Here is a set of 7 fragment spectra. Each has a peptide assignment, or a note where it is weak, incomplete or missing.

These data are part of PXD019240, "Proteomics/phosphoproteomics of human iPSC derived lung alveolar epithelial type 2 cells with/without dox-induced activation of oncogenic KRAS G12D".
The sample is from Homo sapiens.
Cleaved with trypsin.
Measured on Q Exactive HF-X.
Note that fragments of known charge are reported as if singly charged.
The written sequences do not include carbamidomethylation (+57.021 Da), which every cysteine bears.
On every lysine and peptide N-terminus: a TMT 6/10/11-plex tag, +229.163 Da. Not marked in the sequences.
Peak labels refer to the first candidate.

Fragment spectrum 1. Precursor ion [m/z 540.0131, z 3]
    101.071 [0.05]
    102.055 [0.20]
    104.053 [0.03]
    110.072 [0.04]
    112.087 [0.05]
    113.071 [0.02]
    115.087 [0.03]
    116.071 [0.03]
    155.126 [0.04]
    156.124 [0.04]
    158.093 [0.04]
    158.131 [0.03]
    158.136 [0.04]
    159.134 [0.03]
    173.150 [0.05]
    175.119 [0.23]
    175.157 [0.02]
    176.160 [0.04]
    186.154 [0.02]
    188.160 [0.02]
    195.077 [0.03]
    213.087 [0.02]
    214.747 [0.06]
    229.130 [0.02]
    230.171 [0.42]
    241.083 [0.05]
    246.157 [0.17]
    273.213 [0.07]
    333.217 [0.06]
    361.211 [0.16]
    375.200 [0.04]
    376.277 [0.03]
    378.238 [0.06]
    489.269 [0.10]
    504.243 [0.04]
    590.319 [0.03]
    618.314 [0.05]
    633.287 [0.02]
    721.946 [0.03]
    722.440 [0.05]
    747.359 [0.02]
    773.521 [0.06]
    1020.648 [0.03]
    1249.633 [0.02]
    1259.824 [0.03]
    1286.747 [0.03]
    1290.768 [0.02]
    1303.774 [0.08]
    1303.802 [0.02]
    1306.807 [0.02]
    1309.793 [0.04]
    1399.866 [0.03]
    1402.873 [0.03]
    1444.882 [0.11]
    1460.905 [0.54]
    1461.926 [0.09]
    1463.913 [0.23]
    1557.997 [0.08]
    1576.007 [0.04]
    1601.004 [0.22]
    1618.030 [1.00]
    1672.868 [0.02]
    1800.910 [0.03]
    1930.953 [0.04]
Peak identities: 175.119: y1+ | 773.521: y4+ | 1259.824: y6+ | 158.093: y1-NH3+ | 1618.030: parent+ | 101.071: immonium Q | 102.055: immonium E | 112.087: immonium R-NH3 | 230.171: intact tag
Top hit: EKELQKR (confidence 70%); else EAKDLKAR (confidence 5%)
More than one sequence is compatible with the scan.
Measured neutral mass: 1617.017 Da

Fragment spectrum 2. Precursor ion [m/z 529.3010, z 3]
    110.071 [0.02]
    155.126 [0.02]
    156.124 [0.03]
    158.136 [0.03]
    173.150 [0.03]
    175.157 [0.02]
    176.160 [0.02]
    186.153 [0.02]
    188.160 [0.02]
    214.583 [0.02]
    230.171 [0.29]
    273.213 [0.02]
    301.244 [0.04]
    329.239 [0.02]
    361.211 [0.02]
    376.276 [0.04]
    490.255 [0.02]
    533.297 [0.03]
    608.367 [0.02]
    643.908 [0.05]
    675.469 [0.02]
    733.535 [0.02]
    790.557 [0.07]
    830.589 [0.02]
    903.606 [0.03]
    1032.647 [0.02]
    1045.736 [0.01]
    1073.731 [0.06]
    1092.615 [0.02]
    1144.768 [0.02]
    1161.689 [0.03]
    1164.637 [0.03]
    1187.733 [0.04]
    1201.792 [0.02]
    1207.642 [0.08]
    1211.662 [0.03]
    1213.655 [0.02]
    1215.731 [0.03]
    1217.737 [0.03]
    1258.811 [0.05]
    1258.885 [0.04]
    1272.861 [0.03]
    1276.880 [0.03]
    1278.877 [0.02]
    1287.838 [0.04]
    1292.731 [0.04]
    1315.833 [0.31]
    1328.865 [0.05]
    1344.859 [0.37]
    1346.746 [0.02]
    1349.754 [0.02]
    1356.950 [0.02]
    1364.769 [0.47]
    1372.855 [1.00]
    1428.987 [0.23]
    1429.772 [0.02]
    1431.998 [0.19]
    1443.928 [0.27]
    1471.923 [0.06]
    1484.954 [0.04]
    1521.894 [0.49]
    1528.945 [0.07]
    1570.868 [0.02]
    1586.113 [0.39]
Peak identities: 376.276: y1+ | 733.535: y2+ | 361.211: b1+ | 490.255: b2+ | 903.606: y4-CH4SO+ | 1032.647: y5-CH4SO+ | 1161.689: y6-CH4SO+ | 230.171: intact tag
Top hit: MEESM(+15.99)KK (confidence 90%)
Error: -0.8 ppm; Backbone bonds with an ion: 4 of 6; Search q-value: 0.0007; Measured neutral mass: 1584.881 Da

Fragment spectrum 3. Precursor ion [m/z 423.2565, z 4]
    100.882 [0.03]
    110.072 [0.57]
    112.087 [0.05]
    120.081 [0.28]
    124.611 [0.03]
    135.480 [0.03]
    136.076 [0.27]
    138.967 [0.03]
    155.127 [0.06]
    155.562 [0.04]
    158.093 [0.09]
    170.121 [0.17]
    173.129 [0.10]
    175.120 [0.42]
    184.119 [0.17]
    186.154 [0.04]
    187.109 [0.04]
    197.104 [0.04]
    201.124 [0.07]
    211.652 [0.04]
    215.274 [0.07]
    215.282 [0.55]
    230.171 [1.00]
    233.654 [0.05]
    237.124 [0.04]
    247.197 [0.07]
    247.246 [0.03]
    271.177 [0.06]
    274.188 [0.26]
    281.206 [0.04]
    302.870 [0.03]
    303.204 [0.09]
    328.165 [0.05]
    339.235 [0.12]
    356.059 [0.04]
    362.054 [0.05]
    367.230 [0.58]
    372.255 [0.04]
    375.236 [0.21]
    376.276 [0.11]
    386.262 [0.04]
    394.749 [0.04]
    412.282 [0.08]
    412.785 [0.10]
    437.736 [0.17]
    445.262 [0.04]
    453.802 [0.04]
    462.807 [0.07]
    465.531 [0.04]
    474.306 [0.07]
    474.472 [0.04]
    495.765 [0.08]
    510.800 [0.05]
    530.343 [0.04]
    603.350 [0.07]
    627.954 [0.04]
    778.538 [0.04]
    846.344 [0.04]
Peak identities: 175.120: y1+ | 375.236: y3+ | 474.306: y4+ | 603.350: y5+ | 367.230: b1+ | 184.119: b1++ | 233.654: b2++ | 412.282: b3++ | 462.807: b4++ | 158.093: y1-NH3+ | 271.177: y2-NH3+ | 453.802: b4-H2O++ | 339.235: a1+ | 173.129: internal SL-CO | 187.109: internal VS | 201.124: internal SL | 110.072: immonium H | 112.087: immonium R-NH3 | 136.076: immonium Y | 230.171: intact tag
Top hit: HVKTYEVSLR (confidence 99%)
Error: -0.6 ppm; Backbone bonds with an ion: 8 of 9; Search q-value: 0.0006; Measured neutral mass: 1688.997 Da

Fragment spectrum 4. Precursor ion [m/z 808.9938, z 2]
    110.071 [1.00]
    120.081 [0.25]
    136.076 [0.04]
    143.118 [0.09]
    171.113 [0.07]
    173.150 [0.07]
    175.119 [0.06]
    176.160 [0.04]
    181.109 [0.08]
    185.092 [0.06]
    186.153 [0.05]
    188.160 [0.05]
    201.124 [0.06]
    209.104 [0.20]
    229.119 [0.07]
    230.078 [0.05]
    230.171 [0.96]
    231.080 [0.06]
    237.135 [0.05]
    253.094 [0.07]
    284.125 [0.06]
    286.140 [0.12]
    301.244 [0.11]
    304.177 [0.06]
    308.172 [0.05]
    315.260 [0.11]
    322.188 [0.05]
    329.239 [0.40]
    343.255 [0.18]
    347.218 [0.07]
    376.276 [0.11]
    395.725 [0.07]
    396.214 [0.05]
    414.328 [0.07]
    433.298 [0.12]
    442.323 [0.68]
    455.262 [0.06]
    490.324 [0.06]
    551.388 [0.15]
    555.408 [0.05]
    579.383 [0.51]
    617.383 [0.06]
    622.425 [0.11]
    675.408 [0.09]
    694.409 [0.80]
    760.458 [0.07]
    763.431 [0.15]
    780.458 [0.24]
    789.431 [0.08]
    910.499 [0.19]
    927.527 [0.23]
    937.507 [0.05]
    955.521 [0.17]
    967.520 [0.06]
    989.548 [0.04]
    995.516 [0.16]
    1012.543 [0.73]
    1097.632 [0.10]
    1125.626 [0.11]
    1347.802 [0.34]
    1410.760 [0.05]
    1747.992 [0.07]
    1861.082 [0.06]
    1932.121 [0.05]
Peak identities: 376.276: y1+ | 433.298: y2+ | 343.255: b1+ | 442.323: b2+ | 555.408: b3+ | 315.260: a1+ | 414.328: a2+ | 230.171: intact tag
Top hit: IVLLGDMNVGK (confidence 90%)
Error: -0.4 ppm; Backbone bonds with an ion: 5 of 10; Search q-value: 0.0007; Measured neutral mass: 1615.973 Da

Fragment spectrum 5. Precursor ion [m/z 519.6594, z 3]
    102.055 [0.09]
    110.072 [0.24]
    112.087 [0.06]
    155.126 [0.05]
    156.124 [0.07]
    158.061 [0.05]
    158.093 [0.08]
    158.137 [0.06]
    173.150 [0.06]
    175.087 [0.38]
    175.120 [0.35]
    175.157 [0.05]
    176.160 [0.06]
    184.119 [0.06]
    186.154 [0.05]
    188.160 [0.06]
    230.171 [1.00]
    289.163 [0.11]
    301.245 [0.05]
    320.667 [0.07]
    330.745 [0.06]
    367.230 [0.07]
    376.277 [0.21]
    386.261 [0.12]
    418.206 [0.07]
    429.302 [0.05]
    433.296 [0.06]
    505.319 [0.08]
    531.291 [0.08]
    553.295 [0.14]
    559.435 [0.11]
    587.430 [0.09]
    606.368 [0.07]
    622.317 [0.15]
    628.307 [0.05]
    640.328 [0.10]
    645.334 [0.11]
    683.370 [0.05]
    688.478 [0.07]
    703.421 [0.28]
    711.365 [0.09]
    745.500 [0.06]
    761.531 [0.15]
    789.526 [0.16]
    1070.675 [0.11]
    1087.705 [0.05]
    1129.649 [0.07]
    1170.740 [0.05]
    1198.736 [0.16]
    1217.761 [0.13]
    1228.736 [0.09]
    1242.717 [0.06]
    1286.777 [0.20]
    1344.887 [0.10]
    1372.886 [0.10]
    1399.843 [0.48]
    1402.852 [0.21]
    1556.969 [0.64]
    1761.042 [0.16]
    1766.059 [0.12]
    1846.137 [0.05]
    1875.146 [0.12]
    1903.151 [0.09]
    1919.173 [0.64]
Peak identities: 175.120: y1+ | 1228.736: y9+ | 1070.675: b6+ | 1198.736: b7+ | 158.093: y1-NH3+ | 606.368: y9-NH3++ | 301.245: a1+ | 429.302: a2+ | 1170.740: a7+ | 1556.969: parent+ | 112.087: immonium R-NH3 | 230.171: intact tag
Top hit: VQKAGQQALR (confidence 90%)
Error: -0.0 ppm; Backbone bonds with an ion: 4 of 9; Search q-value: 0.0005; Measured neutral mass: 1555.956 Da

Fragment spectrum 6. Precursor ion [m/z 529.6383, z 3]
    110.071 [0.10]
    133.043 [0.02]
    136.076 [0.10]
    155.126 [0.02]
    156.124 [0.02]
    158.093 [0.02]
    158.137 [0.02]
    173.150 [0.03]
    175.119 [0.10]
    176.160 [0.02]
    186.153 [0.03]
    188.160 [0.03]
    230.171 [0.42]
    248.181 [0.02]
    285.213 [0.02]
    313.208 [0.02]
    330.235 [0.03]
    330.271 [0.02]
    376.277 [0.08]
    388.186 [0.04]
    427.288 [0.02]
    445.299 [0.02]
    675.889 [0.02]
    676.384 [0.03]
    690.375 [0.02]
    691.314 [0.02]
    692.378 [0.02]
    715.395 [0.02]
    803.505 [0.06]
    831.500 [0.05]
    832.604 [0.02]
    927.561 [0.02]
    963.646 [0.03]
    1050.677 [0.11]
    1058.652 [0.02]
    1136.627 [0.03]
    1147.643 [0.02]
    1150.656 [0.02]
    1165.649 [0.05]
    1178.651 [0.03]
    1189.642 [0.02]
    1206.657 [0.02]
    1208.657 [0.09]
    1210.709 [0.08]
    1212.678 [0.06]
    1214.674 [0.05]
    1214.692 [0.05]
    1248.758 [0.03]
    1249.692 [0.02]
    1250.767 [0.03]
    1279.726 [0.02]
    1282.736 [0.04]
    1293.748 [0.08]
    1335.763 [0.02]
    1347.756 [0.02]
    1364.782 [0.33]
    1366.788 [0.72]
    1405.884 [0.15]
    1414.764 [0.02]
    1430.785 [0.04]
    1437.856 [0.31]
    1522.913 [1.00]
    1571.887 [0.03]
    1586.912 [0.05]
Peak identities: 376.277: y1+ | 832.604: y3+ | 963.646: y4+ | 1050.677: y5+ | 1210.709: y6+ | 691.314: b4-CH4SO+ | 1147.643: b6-CH4SO+ | 1586.912: parent+ | 133.043: immonium C(cam) | 230.171: intact tag
Top hit: M(+15.99)CSMVKK (confidence 90%)
Error: -2.0 ppm; Backbone bonds with an ion: 5 of 6; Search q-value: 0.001; Measured neutral mass: 1585.893 Da

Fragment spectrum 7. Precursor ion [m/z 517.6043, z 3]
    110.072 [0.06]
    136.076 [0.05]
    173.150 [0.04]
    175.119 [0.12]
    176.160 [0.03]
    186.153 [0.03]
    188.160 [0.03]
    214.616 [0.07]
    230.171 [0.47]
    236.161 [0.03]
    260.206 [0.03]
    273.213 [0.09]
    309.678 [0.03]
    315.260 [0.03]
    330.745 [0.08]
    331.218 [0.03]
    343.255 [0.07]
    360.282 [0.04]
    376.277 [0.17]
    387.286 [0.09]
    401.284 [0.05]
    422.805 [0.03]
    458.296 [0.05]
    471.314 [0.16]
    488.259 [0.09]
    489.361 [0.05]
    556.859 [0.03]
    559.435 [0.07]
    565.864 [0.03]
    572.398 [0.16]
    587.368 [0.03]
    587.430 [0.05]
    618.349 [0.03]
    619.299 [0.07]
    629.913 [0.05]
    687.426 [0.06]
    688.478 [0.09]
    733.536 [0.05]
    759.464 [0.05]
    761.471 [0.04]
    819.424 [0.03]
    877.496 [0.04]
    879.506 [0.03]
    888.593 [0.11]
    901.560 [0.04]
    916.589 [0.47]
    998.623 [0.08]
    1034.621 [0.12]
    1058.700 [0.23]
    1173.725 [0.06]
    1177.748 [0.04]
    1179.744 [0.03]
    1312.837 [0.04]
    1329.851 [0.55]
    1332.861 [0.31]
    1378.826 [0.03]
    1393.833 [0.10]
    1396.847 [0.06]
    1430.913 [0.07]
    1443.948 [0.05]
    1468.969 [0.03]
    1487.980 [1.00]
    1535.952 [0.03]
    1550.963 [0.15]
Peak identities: 175.119: y1+ | 488.259: y4+ | 619.299: y5+ | 343.255: b1+ | 471.314: b2+ | 618.349: b3+ | 819.424: b5+ | 315.260: a1+ | 230.171: intact tag
Top hit: IQM(+15.99)SNLMNQAR (confidence 90%)
Error: +0.2 ppm; Backbone bonds with an ion: 7 of 10; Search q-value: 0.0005; Measured neutral mass: 1549.791 Da